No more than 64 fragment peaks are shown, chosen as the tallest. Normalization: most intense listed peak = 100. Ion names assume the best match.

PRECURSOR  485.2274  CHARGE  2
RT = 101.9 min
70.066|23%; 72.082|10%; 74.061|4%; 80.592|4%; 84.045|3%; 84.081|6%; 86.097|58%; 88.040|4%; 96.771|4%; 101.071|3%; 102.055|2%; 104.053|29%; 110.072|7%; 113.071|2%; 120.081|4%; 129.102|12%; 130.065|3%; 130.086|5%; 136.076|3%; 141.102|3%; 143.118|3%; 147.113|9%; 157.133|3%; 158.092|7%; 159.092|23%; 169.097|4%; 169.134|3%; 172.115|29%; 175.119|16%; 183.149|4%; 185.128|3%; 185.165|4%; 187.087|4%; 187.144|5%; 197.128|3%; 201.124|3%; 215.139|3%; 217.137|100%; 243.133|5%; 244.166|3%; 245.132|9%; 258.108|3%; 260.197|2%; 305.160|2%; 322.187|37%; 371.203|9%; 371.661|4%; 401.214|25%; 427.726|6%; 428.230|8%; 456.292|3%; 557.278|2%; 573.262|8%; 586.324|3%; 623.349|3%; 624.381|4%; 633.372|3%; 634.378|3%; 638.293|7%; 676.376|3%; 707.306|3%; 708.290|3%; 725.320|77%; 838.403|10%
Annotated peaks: y1 +R = 175.119, y2 +F = 322.187, y5 +SND = 638.293, y6 +S = 725.320, y7 +I = 838.403, b2 +MI = 245.132, y1-NH3 = 158.092, y2-NH3 = 305.160, y6-H2O = 707.306, y6-NH3 = 708.290, a2 = 217.137, internal IS = 201.124, Imm-L/I = 86.097, Imm-D = 88.040, Imm-M = 104.053, Imm-F = 120.081
Possible peptides:
1) MISSNDFR, 99%
Molecular formula: C40H64N12O14S
Calculated mass: 968.4386 Da
Share of listed intensity explained: 56%
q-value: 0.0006
Precursor neutral mass: 968.440 Da
Order taken from the database: S4-D6

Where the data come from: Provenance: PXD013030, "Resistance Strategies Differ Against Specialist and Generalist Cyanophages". Sample details: organism: Synechococcus; treatment: cyanophage infection. Enzyme: trypsin. Instrument: Q Exactive (fragmentation by HCD).